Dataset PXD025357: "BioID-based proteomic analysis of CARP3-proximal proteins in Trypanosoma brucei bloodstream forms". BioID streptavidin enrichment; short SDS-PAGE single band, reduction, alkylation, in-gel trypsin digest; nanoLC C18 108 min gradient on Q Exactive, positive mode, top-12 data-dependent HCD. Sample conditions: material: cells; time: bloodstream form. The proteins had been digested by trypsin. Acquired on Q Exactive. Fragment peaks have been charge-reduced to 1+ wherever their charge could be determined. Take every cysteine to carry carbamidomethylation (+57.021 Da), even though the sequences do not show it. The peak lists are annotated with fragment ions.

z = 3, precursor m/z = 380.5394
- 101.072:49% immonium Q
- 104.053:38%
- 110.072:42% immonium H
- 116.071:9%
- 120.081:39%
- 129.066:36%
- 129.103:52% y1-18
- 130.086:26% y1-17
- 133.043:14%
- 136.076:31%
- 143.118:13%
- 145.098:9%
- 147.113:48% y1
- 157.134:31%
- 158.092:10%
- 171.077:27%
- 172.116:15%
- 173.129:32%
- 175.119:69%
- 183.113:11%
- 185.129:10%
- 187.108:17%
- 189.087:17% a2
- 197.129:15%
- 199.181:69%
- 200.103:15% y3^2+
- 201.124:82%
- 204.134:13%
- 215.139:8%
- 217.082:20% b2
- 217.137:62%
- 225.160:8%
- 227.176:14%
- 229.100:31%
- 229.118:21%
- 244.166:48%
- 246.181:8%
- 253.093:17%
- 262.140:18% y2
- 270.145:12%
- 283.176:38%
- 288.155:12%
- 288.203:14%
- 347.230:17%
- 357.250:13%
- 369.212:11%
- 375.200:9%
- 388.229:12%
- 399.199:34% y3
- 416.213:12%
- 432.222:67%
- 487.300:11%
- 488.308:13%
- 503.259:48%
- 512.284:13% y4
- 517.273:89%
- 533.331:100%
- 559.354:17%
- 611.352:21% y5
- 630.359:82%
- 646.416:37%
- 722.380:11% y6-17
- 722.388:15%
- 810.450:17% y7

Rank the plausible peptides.
TDLAQVIHDK
Estimated confidence: very strong, 99%

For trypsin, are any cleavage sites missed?
The peptide contains none.